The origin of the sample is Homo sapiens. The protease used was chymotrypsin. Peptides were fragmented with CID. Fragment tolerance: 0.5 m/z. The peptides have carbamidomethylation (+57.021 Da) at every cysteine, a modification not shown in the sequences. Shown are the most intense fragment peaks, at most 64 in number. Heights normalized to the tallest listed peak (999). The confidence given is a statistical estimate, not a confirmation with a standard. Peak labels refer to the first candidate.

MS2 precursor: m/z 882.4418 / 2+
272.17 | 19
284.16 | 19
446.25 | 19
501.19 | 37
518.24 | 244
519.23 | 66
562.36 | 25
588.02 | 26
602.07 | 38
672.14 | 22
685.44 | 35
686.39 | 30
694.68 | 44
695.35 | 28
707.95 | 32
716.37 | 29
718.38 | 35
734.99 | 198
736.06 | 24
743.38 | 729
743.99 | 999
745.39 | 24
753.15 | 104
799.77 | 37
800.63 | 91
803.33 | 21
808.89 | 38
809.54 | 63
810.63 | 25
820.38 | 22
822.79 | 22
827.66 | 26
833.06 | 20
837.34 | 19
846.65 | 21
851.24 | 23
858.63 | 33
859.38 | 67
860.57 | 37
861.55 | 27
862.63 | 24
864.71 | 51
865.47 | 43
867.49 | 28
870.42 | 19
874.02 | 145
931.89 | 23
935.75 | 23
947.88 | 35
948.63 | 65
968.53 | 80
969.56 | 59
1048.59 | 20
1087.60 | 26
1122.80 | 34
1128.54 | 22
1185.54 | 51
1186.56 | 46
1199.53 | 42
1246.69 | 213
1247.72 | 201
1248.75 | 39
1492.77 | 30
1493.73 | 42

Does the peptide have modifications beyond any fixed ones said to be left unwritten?
No.

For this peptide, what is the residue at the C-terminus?
F (phenylalanine).

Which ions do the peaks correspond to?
{"b2": 272.17, "b4-NH3": 501.19, "b4": 518.24, "b4 13C": 519.23, "y5": 562.36, "b6": 716.37, "b14++": 743.38, "b7": 803.33, "y10": 1048.59, "b11-NH3": 1185.54, "b11-NH3 13C": 1186.56, "y12": 1246.69, "y12 13C": 1247.72, "y14": 1492.77}

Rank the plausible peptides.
{"RDMDVVSGRSVPADIF": 0.99}

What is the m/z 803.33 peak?
The annotation at m/z 803.33 is b7, which stands for the first 7 residues (RDMDVVS), charge 1+.

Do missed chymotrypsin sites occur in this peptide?
None were missed.